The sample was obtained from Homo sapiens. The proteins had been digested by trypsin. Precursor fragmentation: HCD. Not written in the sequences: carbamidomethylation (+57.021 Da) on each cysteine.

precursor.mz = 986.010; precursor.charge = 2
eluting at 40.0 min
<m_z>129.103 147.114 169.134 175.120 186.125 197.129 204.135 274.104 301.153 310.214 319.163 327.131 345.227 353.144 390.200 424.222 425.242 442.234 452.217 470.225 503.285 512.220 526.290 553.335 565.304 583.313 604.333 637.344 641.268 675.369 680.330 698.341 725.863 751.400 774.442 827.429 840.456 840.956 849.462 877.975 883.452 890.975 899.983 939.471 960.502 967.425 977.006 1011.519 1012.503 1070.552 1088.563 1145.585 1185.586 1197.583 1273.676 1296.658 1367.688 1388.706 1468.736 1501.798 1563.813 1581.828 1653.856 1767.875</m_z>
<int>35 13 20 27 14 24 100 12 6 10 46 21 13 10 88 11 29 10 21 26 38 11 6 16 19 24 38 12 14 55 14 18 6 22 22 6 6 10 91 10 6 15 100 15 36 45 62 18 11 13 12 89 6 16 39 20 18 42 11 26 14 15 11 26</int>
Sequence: GDTPVLDKGQGEVATIAN[Deamidated]GK [99%]
Chemical formula: C83H139N23O32 | Monoisotopic mass: 1969.9956 Da | Share of listed intensity explained: 87% | Backbone bonds with an ion: 16 of 19
What each peak is: y1 (147.114), y2 (204.135), y3 (319.163), y4 (390.200), y5 (503.285), y6 (604.333), y7 (675.369), y8 (774.442), y10 (960.502), y11 (1088.563), y12 (1145.585), y13 (1273.676), y13 2+ (637.344), y14 (1388.706), y15 (1501.798), y15 2+ (751.400), y17 2+ (849.462), y18 2+ (899.983), b3 (274.104), b5 (470.225), b6 (583.313), b7 (698.341), b9 (883.452), b10 (1011.519), b12 (1197.583), b13 (1296.658), b14 (1367.688), b15 (1468.736), b16 (1581.828), b18 (1767.875), y1-H2O (129.103), y2-H2O (186.125), y3-H2O (301.153), y11-H2O (1070.552), y17-H2O 2+ (840.456), y17-NH3 2+ (840.956), y18-H2O 2+ (890.975), b4-H2O (353.144), b5-H2O (452.217), b6-H2O (565.304), b7-H2O (680.330), b15-H2O 2+ (725.863), b16-H2O (1563.813), a5 (442.234), p-H2O 2+ (977.006), int. PV-CO (169.134), int. PV (197.129), int. PVL (310.214), int. PVLD (425.242), int. PVLDK (553.335)